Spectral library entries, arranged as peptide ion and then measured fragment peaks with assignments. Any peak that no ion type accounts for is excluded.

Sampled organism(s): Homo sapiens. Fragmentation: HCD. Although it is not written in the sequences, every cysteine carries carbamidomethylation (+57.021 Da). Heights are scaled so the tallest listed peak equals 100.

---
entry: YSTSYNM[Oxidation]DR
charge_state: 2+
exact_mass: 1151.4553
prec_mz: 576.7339
peak_list:
  136.0754: 100  # immonium Y
  161.0915: 7  # int. ST-CO
  171.0757: 10  # int. ST-H2O
  175.1185: 19  # y1
  189.0860: 8  # int. ST
  223.1071: 57  # a2
  233.0913: 19  # b2-H2O
  251.1021: 26  # b2
  290.1443: 8  # y2
  334.1395: 19  # b3-H2O
  357.6440: 6  # y5 2+
  401.1628: 6  # y6 2+
  421.1696: 6  # b4-H2O
  437.1790: 8  # y3
  442.6812: 23  # y7-H2O 2+
  451.6872: 6  # y7 2+
  487.2273: 12  # y4-CH4SO
  534.1973: 2  # y4-NH3
  551.2242: 37  # y4
  650.2882: 22  # y5-CH4SO
  714.2849: 50  # y5
  737.3181: 28  # y6-CH4SO
  801.3168: 57  # y6
  838.3683: 40  # y7-CH4SO
  902.3647: 56  # y7
  925.4000: 21  # y8-CH4SO
  971.3896: 3  # y8-H2O
  989.3976: 40  # y8
Certainty: 99%

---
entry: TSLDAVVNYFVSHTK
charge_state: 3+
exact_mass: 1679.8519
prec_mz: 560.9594
peak_list:
  116.0713: 14  # y2-NH3 2+
  120.0813: 18  # immonium F
  136.0762: 38  # immonium Y
  161.0926: 82  # a2
  171.0766: 11  # b2-H2O
  173.1289: 12  # int. SL-CO
  187.0720: 12  # int. DA
  189.0876: 84  # b2
  201.1243: 11  # int. SL
  214.1196: 7  # int. VN
  229.1185: 17  # int. LD
  248.1607: 17  # y2
  284.1612: 26  # b3-H2O
  286.1396: 26  # int. DAV
  300.1559: 28  # int. LDA
  316.1513: 7  # int. SLD
  359.6989: 7  # y6 2+
  387.1874: 10  # int. SLDA
  399.2269: 18  # int. LDAV
  417.1998: 8  # b4
  441.2307: 7  # y7 2+
  470.2261: 11  # b5-H2O
  472.2527: 39  # y4
  547.7845: 19  # y9 2+
  548.2880: 24  # y9 2+ iso1
  569.2924: 11  # b6-H2O
  571.3220: 51  # y5
  587.3043: 17  # b6
  597.3229: 19  # y10 2+
  597.8214: 24  # y10 2+ iso1
  624.3318: 7  # y11-NH3 2+
  632.8409: 30  # y11 2+
  681.8426: 16  # y12-NH3 2+
  690.3538: 61  # y12 2+
  690.8547: 100  # y12 2+ iso1
  718.3902: 66  # y6
  737.8941: 8  # y13-H2O 2+
  738.3881: 20  # y13-NH3 2+
  746.8953: 80  # y13 2+
  781.4052: 8  # y14-H2O 2+
  781.9088: 12  # y14-H2O 2+ iso1
  790.4136: 25  # y14 2+
  800.4152: 9  # b8
  881.4511: 36  # y7
  995.4963: 64  # y8
  1077.5493: 8  # y9-NH3
  1094.5667: 44  # y9
  1095.5676: 49  # y9 iso1
Certainty: 99%

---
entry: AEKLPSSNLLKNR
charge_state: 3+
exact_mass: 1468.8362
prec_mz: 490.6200
peak_list:
  157.0963: 2  # int. PS-CO
  173.0913: 13  # a2
  175.1181: 4  # y1
  185.0910: 3  # int. PS
  201.0858: 7  # b2
  240.1334: 7  # int. EK-H2O
  242.1846: 2  # int. KL
  258.1440: 2  # int. EK
  289.1605: 6  # y2
  311.1697: 2  # b3-H2O
  329.1802: 4  # b3
  353.2164: 2  # int. EKL-H2O
  371.2279: 4  # int. EKL
  386.1639: 2  # int. PSSN
  400.2281: 2  # y3-NH3
  417.2545: 16  # y3
  422.7512: 6  # y7 2+
  423.9226: 5  # y11 3+
  424.2540: 11  # b4-H2O
  442.2632: 18  # b4
  466.2668: 10  # y8 2+
  484.9439: 2  # parent-NH3 3+
  499.2465: 2  # int. PSSNL
  505.7888: 6  # y9-H2O 2+
  506.2816: 8  # y9-NH3 2+
  514.7935: 100  # y9 2+
  530.3387: 20  # y4
  562.3294: 2  # y10-H2O 2+
  571.3347: 22  # y10 2+
  635.3826: 10  # y11 2+
  643.4235: 5  # y5
  740.4383: 2  # y6-NH3
  757.4608: 4  # y6
  827.4229: 5  # b8
  844.4966: 8  # y7
  914.5029: 3  # y8-NH3
  931.5275: 14  # y8
  1028.5793: 12  # y9
Certainty: 99%

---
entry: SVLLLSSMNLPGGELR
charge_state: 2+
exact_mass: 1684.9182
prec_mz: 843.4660
peak_list:
  159.1125: 6  # a2
  175.1184: 15  # y1
  187.1079: 24  # b2
  282.1801: 11  # b3-H2O
  288.2019: 6  # y2
  300.1914: 48  # b3
  385.2792: 5  # a4
  395.2662: 19  # b4-H2O
  413.2755: 31  # b4
  526.3584: 10  # b5
  628.3409: 100  # y6
  741.4203: 16  # y7
  855.4662: 29  # y8
  986.5076: 24  # y9
  1058.5887: 11  # b10
  1073.5294: 37  # y10
  1160.5704: 82  # y11
  1273.6573: 36  # y12
  1386.7371: 10  # y13
Certainty: 99%

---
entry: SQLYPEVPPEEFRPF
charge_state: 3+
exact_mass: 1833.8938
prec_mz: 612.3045
peak_list:
  136.0758: 8  # immonium Y
  199.0712: 6  # b2-NH3
  199.1077: 10  # int. PE-CO
  216.0977: 59  # b2
  227.1028: 73  # int. PE
  263.1384: 12  # y2
  311.1703: 7  # b3-H2O
  324.1543: 9  # int. PPE
  326.1702: 59  # int. PEV
  329.1834: 63  # b3
  390.1687: 9  # int. YPE
  453.2012: 8  # int. PPEE
  461.2278: 13  # y7 2+
  474.2405: 7  # b4-H2O
  492.2473: 36  # b4
  509.7515: 100  # y8 2+
  566.3085: 24  # y4
  695.3525: 14  # y5
  718.3404: 28  # b6
  800.3926: 11  # b7-NH3
  817.4152: 38  # b7
  824.3879: 15  # y6
  921.4515: 98  # y7
  1018.5007: 53  # y8
Certainty: 99%